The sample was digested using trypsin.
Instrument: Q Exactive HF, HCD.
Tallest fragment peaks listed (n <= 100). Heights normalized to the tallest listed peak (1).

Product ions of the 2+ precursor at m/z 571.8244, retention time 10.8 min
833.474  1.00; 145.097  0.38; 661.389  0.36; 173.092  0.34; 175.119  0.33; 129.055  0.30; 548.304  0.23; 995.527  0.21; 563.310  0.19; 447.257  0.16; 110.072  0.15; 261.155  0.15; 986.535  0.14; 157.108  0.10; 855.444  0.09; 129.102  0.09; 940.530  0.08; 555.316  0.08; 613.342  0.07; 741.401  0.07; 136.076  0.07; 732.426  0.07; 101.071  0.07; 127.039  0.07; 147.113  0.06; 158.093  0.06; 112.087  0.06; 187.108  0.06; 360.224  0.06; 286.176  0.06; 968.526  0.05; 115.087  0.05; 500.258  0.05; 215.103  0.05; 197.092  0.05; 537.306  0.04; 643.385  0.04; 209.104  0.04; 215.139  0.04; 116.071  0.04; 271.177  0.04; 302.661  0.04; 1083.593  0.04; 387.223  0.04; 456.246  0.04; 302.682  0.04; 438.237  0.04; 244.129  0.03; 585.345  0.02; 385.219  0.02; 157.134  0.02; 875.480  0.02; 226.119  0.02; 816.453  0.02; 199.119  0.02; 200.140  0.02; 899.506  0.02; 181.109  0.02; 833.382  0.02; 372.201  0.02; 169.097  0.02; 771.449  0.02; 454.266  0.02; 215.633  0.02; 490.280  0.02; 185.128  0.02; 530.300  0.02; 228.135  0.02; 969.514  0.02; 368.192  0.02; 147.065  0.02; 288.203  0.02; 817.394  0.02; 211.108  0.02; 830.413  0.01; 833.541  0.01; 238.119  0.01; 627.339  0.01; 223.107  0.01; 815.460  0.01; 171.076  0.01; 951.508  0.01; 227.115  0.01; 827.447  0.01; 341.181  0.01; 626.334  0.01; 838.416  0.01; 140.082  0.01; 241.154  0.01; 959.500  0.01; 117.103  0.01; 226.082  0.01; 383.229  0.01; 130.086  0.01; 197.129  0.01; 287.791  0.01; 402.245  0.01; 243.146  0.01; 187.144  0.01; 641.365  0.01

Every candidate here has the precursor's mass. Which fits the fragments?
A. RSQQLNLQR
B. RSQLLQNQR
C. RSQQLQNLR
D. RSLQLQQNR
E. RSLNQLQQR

Answer: C, RSQQLQNLR.

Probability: 0.99
Identified fragments: 101.071 is imm. Q; 112.087 is imm. R-NH3; 157.108 is y1-H2O+; 158.093 is y1-NH3+; 175.119 is y1+; 227.115 is b2-NH3+; 271.177 is y2-NH3+; 288.203 is y2+; 372.201 is b3+; 385.219 is y3-NH3+; 402.245 is y3+; 500.258 is b4+; 530.300 is y4+; 563.310 is precursor-NH3++; 585.345 is a5+; 613.342 is b5+; 643.385 is y5+; 741.401 is b6+; 771.449 is y6+; 827.447 is a7+; 838.416 is b7-NH3+; 855.444 is b7+; 899.506 is y7+; 940.530 is a8+; 951.508 is b8-NH3+; 968.526 is b8+; 969.514 is y8-NH3+; 986.535 is y8+